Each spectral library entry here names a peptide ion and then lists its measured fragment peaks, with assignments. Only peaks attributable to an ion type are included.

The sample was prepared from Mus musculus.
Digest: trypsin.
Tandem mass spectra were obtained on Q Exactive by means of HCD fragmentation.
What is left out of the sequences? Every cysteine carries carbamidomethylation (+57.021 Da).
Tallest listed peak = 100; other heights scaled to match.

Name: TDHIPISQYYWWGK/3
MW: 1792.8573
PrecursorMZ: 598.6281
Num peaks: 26
136.076 100 imm(Y)
159.092 35 imm(W)
204.134 43 y2
216.098 20 internal SQ
251.151 7 internal HI
282.643 14 b5 2+
322.155 9 internal YW-CO
336.130 11 b3-H2O
345.173 8 internal WW-CO
350.151 18 internal YW
354.141 87 b3
370.183 8 y5 2+
373.166 8 internal WW
390.213 69 y3
439.230 19 a4
449.213 9 b4-H2O
467.225 99 b4
513.216 15 internal YYW
564.276 41 b5
576.295 54 y4
677.366 24 b6
739.357 68 y5
892.453 20 b8
902.416 67 y6
1013.452 12 y7-NH3
1117.513 13 y8
Est. probability: 99%

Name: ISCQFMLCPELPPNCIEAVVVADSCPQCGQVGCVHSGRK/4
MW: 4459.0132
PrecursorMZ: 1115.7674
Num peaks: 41
133.043 26 imm(C(cam))
199.108 24 internal PE-CO
227.103 86 internal PE
258.092 15 internal CP
289.098 18 internal CQ
309.157 21 internal PPN
340.188 46 internal PEL
360.237 14 y3
376.129 17 internal SCQ
387.134 50 internal CPE
447.271 27 y4
469.189 18 internal PPNC
489.216 13 b4
491.264 13 y9-H2O 2+
500.219 36 internal LCPE
523.198 22 internal SCQF
582.273 24 internal PPNCI
584.331 27 y5
749.308 25 b6-H2O
767.325 61 b6
785.376 33 y14 2+
862.403 14 b7-H2O
863.393 13 b7-NH3
880.410 51 b7
900.451 30 y8
908.907 31 y16 2+
999.523 17 y9
1001.939 27 y18 2+
1027.816 100 y28 3+
1040.440 54 b8
1051.479 29 y19 2+
1101.010 38 y20 2+
1184.589 17 y11
1186.067 16 y22 2+
1250.592 30 y23 2+
1266.547 36 b10
1379.629 30 b11
1492.709 27 y27 2+
1541.217 77 y28 2+
1569.751 36 y14
1816.814 23 y16
Est. probability: 99%